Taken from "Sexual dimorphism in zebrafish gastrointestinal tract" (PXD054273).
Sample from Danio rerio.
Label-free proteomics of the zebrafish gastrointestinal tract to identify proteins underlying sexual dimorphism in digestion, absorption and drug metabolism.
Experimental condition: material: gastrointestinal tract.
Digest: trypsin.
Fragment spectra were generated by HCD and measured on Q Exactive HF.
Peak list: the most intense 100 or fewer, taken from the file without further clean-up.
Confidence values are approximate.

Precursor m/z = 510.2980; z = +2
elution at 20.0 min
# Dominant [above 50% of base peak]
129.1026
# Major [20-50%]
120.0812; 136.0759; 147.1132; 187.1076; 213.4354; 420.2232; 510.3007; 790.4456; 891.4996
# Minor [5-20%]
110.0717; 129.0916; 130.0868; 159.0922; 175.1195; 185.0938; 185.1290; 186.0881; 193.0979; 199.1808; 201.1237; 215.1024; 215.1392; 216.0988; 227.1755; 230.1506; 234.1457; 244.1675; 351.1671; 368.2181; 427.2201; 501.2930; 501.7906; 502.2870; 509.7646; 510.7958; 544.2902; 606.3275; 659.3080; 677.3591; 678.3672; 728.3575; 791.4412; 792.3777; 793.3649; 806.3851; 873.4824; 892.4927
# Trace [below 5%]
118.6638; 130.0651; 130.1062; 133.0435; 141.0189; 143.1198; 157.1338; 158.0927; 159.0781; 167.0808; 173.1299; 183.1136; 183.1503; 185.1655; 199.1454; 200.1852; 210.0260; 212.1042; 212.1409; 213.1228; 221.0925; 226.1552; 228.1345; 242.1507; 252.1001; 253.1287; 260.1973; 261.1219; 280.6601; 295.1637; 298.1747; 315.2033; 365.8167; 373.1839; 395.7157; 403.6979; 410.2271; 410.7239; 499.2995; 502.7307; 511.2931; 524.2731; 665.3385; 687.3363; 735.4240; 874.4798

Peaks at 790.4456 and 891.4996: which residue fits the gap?
Here the gap is 101.0540, a match for threonine (T) with its residue mass of 101.0477.

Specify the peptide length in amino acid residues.
9 residues long.

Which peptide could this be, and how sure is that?
1. KTIASVWSK: very strong, 99%

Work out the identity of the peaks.
129.1026 is y1-H2O | 130.0868 is y1-NH3 | 130.1062 is y1-H2O 13C | 147.1132 is y1 | 159.0922 is imm W | 212.1409 is b2-H2O | 213.1228 is b2-NH3 | 230.1506 is b2 | 234.1457 is y2 | 242.1507 is b5-H2O^2 | 420.2232 is y3 | 501.2930 is p-H2O^2 | 501.7906 is p-NH3^2 | 510.3007 is p^2 | 606.3275 is y5 | 677.3591 is y6 | 678.3672 is y6 13C | 790.4456 is y7 | 873.4824 is b8 | 874.4798 is b8 13C | 891.4996 is y8